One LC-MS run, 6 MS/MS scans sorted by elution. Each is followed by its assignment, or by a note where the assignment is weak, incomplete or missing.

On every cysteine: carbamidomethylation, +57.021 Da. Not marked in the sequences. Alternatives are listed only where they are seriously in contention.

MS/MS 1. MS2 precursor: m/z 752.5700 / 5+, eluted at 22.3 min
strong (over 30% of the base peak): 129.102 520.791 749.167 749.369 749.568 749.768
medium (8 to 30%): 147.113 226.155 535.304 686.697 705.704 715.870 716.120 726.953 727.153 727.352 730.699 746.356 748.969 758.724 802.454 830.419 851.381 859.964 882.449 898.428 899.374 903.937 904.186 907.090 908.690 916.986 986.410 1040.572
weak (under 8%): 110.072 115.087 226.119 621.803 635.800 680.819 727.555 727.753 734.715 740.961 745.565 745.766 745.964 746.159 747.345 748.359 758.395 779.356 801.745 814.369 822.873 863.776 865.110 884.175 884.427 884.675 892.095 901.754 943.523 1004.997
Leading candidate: KPAEDENDSKGVSEASGPQNDGKQLHPPGKANISEK, good, 90%
Precursor mass error: -0.2 ppm
Fragment ions: 147.11 (y1 +K), 943.52 (y9), 1040.57 (y10 +P), 520.79 (y10^2+), 802.45 (y15^2+), 535.30 (y15^3+), 859.96 (y16^2+ +D), 916.99 (y17^2+ +N), 686.70 (y19^3+ +PQ), 705.70 (y20^3+ +G), 734.72 (y21^3+ +S), 758.40 (y22^3+ +A), 830.42 (y24^3+ +SE), 882.45 (y26^3+ +GV), 726.95 (y35^5+), 226.16 (b2 +KP), 899.37 (b8), 986.41 (b9 +S), 635.80 (b12^2+ +KGV), 779.36 (b15^2+ +SEA), 822.87 (b16^2+ +S), 851.38 (b17^2+ +G), 907.09 (b26^3+), 129.10 (y1-18), 748.97 (p-18^5+), 749.17 (p-17^5+), 226.12 (PQ internal), 110.07 (immonium H), 727.15 (y35^5+ M+1), 727.35 (y35^5+ M+2), 727.56 (y35^5+ M+3), 749.37 (p-17^5+ M+1), 749.57 (p-17^5+ M+2), 749.77 (p-17^5+ M+3), 758.72 (y22^3+ M+1)

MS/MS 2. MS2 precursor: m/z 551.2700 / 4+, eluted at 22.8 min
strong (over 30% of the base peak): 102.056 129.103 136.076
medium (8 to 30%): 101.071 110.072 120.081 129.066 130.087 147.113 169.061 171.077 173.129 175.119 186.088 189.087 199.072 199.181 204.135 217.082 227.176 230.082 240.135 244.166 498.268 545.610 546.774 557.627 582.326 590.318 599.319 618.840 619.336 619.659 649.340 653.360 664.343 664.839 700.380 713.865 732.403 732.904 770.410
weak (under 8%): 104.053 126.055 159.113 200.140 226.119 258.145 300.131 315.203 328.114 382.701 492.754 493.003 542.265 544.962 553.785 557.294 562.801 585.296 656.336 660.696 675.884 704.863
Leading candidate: ESESVDKVMDQKEHKLN[Deamidated]GK, fair, 80%; or ESESVDKVMDQ[Deamidated]KEHKLNGK, speculative, 10%
Fragment ions under the best match: 147.11 (y1 +K), 204.14 (y2 +G), 599.32 (y10^2+), 664.84 (y11^2+ +M), 557.63 (y14^3+ +DKV), 619.66 (y16^3+ +SV), 217.08 (b2 +ES), 129.10 (y1-18), 130.09 (y1-17), 590.32 (y10-18^2+), 656.34 (y11-17^2+), 199.07 (b2-18), 328.11 (b3-18), 102.06 (a1), 189.09 (a2), 546.77 (p-18^4+), 101.07 (immonium Q), 104.05 (immonium M), 110.07 (immonium H)

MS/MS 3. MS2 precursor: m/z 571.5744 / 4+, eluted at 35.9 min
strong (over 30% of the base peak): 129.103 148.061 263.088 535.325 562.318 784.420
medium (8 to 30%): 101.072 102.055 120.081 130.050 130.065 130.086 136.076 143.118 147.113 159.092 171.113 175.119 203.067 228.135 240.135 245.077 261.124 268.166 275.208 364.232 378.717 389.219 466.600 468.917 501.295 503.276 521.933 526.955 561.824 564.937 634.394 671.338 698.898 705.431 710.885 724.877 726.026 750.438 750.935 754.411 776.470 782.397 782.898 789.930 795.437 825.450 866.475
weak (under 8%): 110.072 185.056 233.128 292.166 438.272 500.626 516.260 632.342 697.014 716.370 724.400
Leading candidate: VQEKADIPVKSSPQAAVPYKK, firm, 99%
Precursor mass error: +2.2 ppm
Fragment ions: 147.11 (y1 +K), 275.21 (y2 +K), 438.27 (y3 +Y), 535.33 (y4 +P), 268.17 (y4^2+), 634.39 (y5 +V), 705.43 (y6 +A), 776.47 (y7 +A), 501.30 (y9^2+ +PQ), 750.44 (y14^2+), 500.63 (y14^3+), 228.14 (b2 +VQ), 671.34 (b6), 784.42 (b7 +I), 754.41 (b14^2+), 503.28 (b14^3+), 789.93 (b15^2+ +A), 526.96 (b15^3+), 825.45 (b16^2+ +A), 129.10 (y1-18), 130.09 (y1-17), 866.48 (b17-17^2+), 143.12 (AV-28 internal), 171.11 (AV internal), 233.13 (PY-28 internal), 261.12 (PY internal), 292.17 (YK internal), 389.22 (PYK internal), 101.07 (immonium Q), 102.06 (immonium E), 136.08 (immonium Y), 750.94 (y14^2+ M+1)

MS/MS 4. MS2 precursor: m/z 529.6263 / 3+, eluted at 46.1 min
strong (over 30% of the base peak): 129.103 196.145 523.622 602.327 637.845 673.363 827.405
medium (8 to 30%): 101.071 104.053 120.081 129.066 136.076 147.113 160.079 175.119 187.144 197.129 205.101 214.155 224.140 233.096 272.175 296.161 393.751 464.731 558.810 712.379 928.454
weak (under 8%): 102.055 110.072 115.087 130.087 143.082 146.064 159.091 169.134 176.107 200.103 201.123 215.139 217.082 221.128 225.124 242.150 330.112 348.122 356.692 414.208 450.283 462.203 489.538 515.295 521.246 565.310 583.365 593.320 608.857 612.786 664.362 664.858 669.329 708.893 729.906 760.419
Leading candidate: QIAASSQDSVGRVLR, firm, 99%
Precursor mass error: +2.2 ppm
Fragment ions: 175.12 (y1 +R), 393.75 (y7^2+), 515.30 (y9^2+ +QD), 558.81 (y10^2+ +S), 602.33 (y11^2+ +S), 637.85 (y12^2+ +A), 673.36 (y13^2+ +A), 729.91 (y14^2+ +I), 242.15 (b2 +QI), 583.37 (y5-17), 593.32 (y11-18^2+), 664.36 (y13-18^2+), 224.14 (b2-18), 225.12 (b2-17), 296.16 (b3-17), 101.07 (a1), 214.16 (a2), 523.62 (p-18^3+), 115.09 (AA-28 internal), 143.08 (AA internal), 664.86 (y13-18^2+ M+1)

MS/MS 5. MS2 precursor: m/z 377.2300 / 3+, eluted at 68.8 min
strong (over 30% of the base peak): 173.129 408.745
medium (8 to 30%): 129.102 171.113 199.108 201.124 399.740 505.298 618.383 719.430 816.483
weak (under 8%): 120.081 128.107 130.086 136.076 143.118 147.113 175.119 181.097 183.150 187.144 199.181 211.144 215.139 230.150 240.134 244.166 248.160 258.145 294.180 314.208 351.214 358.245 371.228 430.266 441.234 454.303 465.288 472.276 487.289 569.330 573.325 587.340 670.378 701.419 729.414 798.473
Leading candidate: SLIPTLEKTK, good, 90%
Precursor mass error: -6.4 ppm
Fragment ions: 147.11 (y1 +K), 248.16 (y2 +T), 505.30 (y4 +EK), 618.38 (y5 +L), 719.43 (y6 +T), 816.48 (y7 +P), 408.75 (y7^2+), 465.29 (y8^2+ +I), 201.12 (b2 +SL), 314.21 (b3 +I), 129.10 (y1-18), 130.09 (y1-17), 230.15 (y2-18), 358.25 (y3-18), 487.29 (y4-18), 701.42 (y6-18), 351.21 (y6-18^2+), 798.47 (y7-18), 399.74 (y7-18^2+), 173.13 (a2), 371.23 (p-18^3+), 171.11 (PT-28 internal), 181.10 (PT-18 internal), 183.15 (IP-28 internal), 187.14 (TL-28 internal), 199.11 (PT internal), 211.14 (IP internal), 215.14 (TL internal), 240.13 (EK-18 internal), 258.15 (EK internal), 441.23 (PTLE internal), 472.28 (TLEK internal), 569.33 (PTLEK internal), 670.38 (PTLEKT internal)

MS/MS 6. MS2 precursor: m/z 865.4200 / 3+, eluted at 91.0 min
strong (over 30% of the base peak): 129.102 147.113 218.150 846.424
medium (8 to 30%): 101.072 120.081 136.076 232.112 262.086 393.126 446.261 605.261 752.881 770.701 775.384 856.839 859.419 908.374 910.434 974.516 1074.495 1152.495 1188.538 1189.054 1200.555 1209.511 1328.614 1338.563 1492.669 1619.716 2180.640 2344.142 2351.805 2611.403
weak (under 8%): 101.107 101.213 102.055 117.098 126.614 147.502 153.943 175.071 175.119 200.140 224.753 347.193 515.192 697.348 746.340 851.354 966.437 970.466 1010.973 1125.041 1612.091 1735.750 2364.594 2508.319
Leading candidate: SSEFYRVTTEQYQKAAEEVEAK isolated at M+1, good, 90%
Fragment ions: 147.11 (y1 +K), 218.15 (y2 +A), 347.19 (y3 +E), 446.26 (y4 +V), 775.38 (y7 +AEE), 846.42 (y8 +A), 974.52 (y9 +K), 697.35 (y12^2+ +QYQ), 175.07 (b2 +SS), 970.47 (b8), 1200.56 (b10 +TE), 1328.61 (b11 +Q), 746.34 (b12^2+ +Y), 1074.50 (b18^2+), 129.10 (y1-18), 200.14 (y2-18), 859.42 (p-17^3+), 101.07 (immonium Q), 101.11 (immonium K), 102.06 (immonium E), 120.08 (immonium F), 136.08 (immonium Y)

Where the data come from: Source organism: Homo sapiens. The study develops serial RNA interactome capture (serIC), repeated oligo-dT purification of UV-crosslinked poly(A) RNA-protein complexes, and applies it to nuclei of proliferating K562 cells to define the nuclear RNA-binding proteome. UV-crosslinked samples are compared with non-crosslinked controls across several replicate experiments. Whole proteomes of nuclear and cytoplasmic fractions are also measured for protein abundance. K562 nuclei, UV-crosslinked (0.4 J/cm2) or not; serial poly(A) capture, RNase digestion; trypsin; direct injection or SAX pH fractions (or SCX for nuclear/cytoplasmic proteomes); nanoLC C18 180 min, Q Exactive Plus, DDA top12. Experimental condition: strain: K562; material: nuclear fraction; extract: total protein; method: nanoLC-MS/MS Q Exactive Plus, data-dependent. Proteolysis was carried out with trypsin. MS2 fragmentation method: HCD.